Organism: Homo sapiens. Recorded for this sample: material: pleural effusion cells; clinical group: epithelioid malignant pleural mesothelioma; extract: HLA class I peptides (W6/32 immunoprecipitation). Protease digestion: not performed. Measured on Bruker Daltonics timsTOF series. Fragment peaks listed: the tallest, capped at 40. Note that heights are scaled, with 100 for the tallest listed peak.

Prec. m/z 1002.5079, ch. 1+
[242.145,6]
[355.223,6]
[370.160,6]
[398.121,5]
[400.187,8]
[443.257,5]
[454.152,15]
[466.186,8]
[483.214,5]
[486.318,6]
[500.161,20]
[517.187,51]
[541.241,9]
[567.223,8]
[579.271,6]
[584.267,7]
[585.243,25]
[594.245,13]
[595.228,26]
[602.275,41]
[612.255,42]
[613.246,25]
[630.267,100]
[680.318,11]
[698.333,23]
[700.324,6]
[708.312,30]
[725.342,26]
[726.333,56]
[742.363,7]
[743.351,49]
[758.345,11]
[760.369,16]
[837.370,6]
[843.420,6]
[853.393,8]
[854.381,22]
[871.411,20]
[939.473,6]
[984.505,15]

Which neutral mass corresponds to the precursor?
1001.501 Da [(m/z − 1.00728) × 1].

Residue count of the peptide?
The peptide has 9 residues.

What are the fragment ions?
- y4, 486.318
- b5, 517.187
- b6 +I, 630.267
- b7 +L, 743.351
- b8 +Q, 871.411
- y2-H2O, 242.145
- b5-NH3, 500.161
- b6-H2O, 612.255
- b6-NH3, 613.246
- b7-H2O, 725.342
- b7-NH3, 726.333
- b8-H2O, 853.393
- b8-NH3, 854.381
- a6, 602.275
- a8, 843.420
- prec-H2O, 984.505

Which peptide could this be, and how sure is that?
TEDGNILQL (high, 99%)

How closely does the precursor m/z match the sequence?
Calculated m/z: 1002.5102; error: -2.3 ppm.

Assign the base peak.
The peak at m/z 630.267 belongs to b6, i.e. the first 6 residues (TEDGNI), charge 1+.

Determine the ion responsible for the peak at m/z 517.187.
What appears at m/z 517.187 is b5, namely the first 5 residues (TEDGN), charge 1+.

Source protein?
DNA mismatch repair protein Mlh1 (MLH1, P40692), residues 735 to 743.